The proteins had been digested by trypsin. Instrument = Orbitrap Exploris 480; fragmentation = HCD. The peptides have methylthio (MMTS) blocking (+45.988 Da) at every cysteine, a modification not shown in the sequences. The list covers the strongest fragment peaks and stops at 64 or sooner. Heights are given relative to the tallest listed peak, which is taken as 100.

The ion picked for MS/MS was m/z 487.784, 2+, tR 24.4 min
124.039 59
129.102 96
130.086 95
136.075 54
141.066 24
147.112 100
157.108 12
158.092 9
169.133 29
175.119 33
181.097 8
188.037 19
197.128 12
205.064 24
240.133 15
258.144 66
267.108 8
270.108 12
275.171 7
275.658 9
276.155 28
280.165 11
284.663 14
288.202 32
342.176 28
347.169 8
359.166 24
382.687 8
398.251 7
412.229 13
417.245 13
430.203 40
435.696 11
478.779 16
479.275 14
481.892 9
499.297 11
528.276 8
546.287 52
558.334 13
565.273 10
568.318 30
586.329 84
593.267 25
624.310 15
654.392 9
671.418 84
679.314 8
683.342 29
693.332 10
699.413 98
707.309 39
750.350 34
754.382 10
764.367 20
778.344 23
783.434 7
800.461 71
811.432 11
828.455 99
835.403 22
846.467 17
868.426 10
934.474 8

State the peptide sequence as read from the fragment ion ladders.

For the precursor at m/z 487.784 in charge state 2+, the neutral mass is 973.553 Da.

Take a proton (1.007) as the start and read the b series from the N-terminus:
b ion 398.251: +397.244 = residues not identified by this step
b ion 499.297: +101.046 = T
b ion 586.329: +87.032 = S
b ion 699.413: +113.084 = L/I
b ion 828.455: +129.042 = E
MH+ less water exceeds the last b ion by 128.10, corresponding to K

That gives [gap 397.244]TSLEK; these steps do not settle the rest. Each L may be isoleucine.

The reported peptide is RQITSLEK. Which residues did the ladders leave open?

Gap 397.244 -> RQI (397.244)
The peptide's calculated mass is 973.556 Da.

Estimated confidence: 99%
Peak assignments:
  129.10 y1-18
  130.09 y1-17
  147.11 y1
  258.14 y2-18
  276.16 y2
  284.66 b5-18(2+)
  398.25 b3
  478.78 precursor-18(2+)
  479.28 precursor-17(2+)
  499.30 b4
  558.33 a5
  568.32 b5-18
  586.33 b5
  671.42 a6
  699.41 b6
  800.46 a7
  811.43 b7-17
  828.46 b7
Probable second peptide in the scan: RSDAYNAHEEIR, 3+, precursor 487.57. Ions: y1 175.12, y2 288.20, b3 359.17, y3 417.25, b4 430.20, y4 546.29, b5 593.27, y5 683.34, b6 707.31, y6 754.38, b7 778.34, y7 868.43